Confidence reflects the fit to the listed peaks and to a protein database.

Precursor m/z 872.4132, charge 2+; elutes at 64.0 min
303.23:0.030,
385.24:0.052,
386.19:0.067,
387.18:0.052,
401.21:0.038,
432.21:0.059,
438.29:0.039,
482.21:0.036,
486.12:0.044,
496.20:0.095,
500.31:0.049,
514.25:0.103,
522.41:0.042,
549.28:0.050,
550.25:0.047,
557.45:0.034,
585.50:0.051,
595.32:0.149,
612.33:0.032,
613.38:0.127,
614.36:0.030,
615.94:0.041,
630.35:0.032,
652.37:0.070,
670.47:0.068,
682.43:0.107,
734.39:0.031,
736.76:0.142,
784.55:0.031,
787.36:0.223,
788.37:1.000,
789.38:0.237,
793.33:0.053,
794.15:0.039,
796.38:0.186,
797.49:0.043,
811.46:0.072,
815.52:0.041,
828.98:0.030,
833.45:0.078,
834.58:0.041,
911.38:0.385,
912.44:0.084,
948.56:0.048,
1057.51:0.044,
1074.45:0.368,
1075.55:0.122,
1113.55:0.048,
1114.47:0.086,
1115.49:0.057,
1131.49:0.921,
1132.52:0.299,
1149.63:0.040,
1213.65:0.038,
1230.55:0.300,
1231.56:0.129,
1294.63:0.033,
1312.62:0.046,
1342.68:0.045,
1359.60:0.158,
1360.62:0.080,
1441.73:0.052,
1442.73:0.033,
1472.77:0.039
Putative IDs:
  SAIIEVGYDNSYEQR (confidence 0.99)
Mods: none
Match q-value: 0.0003
Measured neutral mass: 1742.812 Da
Stretches of unproven order: A2-I3, Q14-R15
Ions assigned: y2+ 303.23; b4+ 385.24; y3+ 432.21; b5-H2O+ 496.20; b5+ 514.25; a6+ 585.50; y4+ or b6-H2O+ 595.32; b6+ 613.38; b6+ 13C 614.36; y10++ 615.94; b7-H2O+ 652.37; b7+ 670.47; y5+ 682.43; y12++ 736.76; y6+ 796.38; y6+ 13C 797.49; b8-H2O+ 815.52; y14++ 828.98; b8+ 833.45; b8+ 13C 834.58; y7+ 911.38; y7+ 13C 912.44; b9+ 948.56; y8-NH3+ 1057.51; y8+ 1074.45; y8+ 13C 1075.55; y9-H2O+ 1113.55; y9-NH3+ 1114.47; y9-NH3+ 13C 1115.49; y9+ 1131.49; b11+ 1149.63; y10+ 1230.55; y10+ 13C 1231.56; b12-H2O+ 1294.63; b12+ 1312.62; y11+ 1359.60; y11+ 13C 1360.62; b13+ 1441.73; b13+ 13C 1442.73; y12+ 1472.77

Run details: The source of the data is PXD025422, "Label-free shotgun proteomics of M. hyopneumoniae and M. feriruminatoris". The study covers Mesomycoplasma hyopneumoniae 232 and Mycoplasma feriruminatoris. Conditions of this sample: strain: 232; material: cells; medium: Hayflick medium without glucose with 0.5% sodium pyruvate; time: 48 h growth. Proteins were cut into peptides with trypsin. The fragmentation method was CID, and the measurements were made on LTQ Orbitrap Velos. Expect fragment mass errors of up to 0.5 m/z.